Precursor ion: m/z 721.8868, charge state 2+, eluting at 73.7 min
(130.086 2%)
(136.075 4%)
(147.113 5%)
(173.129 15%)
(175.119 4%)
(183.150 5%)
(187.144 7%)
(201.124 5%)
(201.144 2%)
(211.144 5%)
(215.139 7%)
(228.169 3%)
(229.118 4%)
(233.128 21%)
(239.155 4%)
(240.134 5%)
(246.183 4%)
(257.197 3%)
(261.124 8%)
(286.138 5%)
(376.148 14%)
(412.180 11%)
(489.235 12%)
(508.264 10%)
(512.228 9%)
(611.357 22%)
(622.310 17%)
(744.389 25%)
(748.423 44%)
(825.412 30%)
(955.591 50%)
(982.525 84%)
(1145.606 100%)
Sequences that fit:
  SLPYGNSIFFAVK 99%
Modifications: none | Monoisotopic mass: 1441.7606 Da | Precursor mass error: -1.0 ppm | Share of listed intensity explained: 52% | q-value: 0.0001
Matched peaks: {"147.113": "y1", "246.183": "y2", "611.357": "y5", "982.525": "y9", "1145.606": "y10", "201.124": "b2", "130.086": "y1-NH3", "228.169": "y2-H2O", "173.129": "a2", "183.150": "LP-CO internal", "211.144": "LP internal", "233.128": "PY-CO internal", "261.124": "PY internal", "136.075": "Y immonium"}

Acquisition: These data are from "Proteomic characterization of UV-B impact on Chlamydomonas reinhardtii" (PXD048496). Organism(s): Chlamydomonas reinhardtii. Conditions of this sample: material: cells, membrane-enriched pellet; treatment: control (UV-B blocked); time: 16 h; medium: High Salt Medium. The proteins were cleaved with trypsin. MS used: Q Exactive HF.